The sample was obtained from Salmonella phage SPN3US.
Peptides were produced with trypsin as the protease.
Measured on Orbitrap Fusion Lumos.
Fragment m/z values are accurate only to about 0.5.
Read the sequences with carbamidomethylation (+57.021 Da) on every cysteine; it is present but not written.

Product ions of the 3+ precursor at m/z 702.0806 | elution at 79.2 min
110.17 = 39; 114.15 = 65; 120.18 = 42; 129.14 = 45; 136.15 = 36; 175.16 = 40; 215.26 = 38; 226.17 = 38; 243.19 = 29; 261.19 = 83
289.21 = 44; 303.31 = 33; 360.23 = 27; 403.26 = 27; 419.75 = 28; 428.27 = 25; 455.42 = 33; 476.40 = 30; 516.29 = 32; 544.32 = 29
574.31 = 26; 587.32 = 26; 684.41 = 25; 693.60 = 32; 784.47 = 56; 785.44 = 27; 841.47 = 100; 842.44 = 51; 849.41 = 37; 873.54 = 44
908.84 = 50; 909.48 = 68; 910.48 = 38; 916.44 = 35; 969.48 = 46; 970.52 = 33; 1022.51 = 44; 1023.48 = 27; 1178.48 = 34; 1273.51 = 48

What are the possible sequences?
KPLNATNVALLQGPLTNALR [99%]

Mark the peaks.
175.16 = y1 | 226.17 = b2 | 419.75 = b8^2+ | 455.42 = b9^2+ | 476.40 = y9-H2O^2+ | 574.31 = y5 | 784.47 = y7 | 785.44 = y7 isotope | 841.47 = y8 | 842.44 = y8 isotope | 873.54 = b17^2+ | 908.84 = b18^2+ | 909.48 = b9 | 910.48 = b9 isotope | 969.48 = y9 | 970.52 = y9 isotope | 1022.51 = b10 | 1023.48 = b10 isotope

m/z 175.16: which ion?
The peak at m/z 175.16 comes from y1, that is, the last residue (R), charge 1+.

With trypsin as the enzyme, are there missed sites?
It has none.